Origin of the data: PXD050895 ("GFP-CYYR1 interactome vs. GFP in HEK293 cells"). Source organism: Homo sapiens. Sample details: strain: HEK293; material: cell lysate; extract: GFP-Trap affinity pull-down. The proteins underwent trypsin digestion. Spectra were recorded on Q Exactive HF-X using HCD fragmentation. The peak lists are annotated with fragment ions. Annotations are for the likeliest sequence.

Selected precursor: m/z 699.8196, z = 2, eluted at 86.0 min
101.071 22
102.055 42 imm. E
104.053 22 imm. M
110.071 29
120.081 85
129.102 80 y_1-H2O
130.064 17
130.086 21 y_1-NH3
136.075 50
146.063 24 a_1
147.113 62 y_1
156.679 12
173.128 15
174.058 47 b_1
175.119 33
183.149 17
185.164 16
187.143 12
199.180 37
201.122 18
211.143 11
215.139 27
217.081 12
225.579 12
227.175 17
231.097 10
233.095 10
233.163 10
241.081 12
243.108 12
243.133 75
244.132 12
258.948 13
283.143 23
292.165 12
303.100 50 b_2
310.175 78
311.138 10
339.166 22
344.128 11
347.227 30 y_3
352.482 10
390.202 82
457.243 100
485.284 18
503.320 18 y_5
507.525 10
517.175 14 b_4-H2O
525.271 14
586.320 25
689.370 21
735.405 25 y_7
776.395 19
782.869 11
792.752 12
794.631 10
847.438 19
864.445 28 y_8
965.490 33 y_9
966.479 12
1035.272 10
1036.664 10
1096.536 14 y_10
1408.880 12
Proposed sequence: [Acetyl]-MEMTEMTGVSLK (confidence 99%)
Formula: C57H99N13O21S3
Monoisotopic mass: 1397.6241 Da
Precursor error: +0.4 ppm
Matched intensity: 31%
From protein: Pseudouridylate synthase 7 homolog (PUS7, Q96PZ0)
Taxon: Homo sapiens
Precursor neutral mass: 1397.625 Da
Stretches of unproven order: M6-T7, G8-V9, S10-L11